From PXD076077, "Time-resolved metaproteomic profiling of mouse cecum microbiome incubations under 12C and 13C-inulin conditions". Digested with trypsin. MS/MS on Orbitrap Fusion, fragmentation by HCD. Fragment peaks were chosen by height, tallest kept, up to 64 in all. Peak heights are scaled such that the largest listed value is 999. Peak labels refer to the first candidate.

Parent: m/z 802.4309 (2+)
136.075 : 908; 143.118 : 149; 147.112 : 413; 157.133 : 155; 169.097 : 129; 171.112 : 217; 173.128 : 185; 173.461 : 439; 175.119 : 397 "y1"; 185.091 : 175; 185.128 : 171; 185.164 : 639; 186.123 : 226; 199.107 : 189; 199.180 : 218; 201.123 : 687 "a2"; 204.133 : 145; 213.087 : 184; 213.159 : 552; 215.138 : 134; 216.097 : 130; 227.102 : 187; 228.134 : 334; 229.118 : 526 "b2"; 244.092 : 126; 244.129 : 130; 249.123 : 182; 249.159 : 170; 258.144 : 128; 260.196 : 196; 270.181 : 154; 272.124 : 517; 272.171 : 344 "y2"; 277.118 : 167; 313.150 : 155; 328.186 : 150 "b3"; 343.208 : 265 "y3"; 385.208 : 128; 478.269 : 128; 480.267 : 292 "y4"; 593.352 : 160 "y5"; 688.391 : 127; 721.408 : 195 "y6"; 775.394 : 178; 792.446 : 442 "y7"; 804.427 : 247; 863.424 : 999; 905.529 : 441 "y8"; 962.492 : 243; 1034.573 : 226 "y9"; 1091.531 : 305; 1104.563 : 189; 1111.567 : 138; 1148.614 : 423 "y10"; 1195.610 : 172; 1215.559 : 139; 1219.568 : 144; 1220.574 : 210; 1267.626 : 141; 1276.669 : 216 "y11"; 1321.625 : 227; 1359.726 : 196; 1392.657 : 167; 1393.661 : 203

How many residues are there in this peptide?
A total of 14 residues.

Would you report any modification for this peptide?
No modifications to list.

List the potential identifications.
DIVQNEIAQIHAPR - 99%

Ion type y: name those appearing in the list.
y1, y2, y3, y4, y5, y6, y7, y8, y9, y10 and y11.